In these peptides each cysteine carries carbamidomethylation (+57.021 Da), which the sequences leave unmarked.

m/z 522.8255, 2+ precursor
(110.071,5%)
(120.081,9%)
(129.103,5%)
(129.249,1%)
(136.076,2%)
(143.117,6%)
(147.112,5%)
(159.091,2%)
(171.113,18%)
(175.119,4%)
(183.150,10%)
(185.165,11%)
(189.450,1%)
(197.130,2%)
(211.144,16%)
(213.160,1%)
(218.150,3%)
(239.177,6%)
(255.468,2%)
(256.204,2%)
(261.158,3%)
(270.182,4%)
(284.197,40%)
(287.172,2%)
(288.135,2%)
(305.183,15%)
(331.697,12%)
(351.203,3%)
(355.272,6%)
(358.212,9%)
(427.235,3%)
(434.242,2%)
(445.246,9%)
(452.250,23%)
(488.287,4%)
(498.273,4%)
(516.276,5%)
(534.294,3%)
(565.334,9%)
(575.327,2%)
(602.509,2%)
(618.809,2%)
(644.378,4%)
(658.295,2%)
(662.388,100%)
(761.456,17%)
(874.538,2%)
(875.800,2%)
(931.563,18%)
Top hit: LGLVPLFSAK
How sure: near certain, 99%
Modifications: none; Precursor error: -1.4 ppm; Explained intensity: 85%; Backbone bonds with an ion: 9 of 9; Observed mass: 1043.636 Da; Order not shown by the fragments: none
Matched peaks:
mz,ion
120.081,immonium F
129.103,y1-18
143.117,a2
147.112,y1
171.113,b2
183.150,int PL-28
185.165,int LV-28
197.130,int VP
211.144,int PL
213.160,int LV
218.150,y2
256.204,a3
261.158,int LF
270.182,int GLV
284.197,b3
287.172,y3-18
305.183,y3
331.697,y6(2+)
358.212,int PLF
434.242,y4-18
445.246,int PLFS
452.250,y4
565.334,y5
644.378,y6-18
662.388,y6
761.456,y7
874.538,y8
931.563,y9

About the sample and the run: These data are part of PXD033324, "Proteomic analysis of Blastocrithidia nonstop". Conditions of this sample: organism: Blastocrithidia nonstop; strain: p57; material: cells; extract: tryptic peptides (FASP). The peptides come from proteins digested with trypsin. Acquired on LTQ Orbitrap Elite with HCD.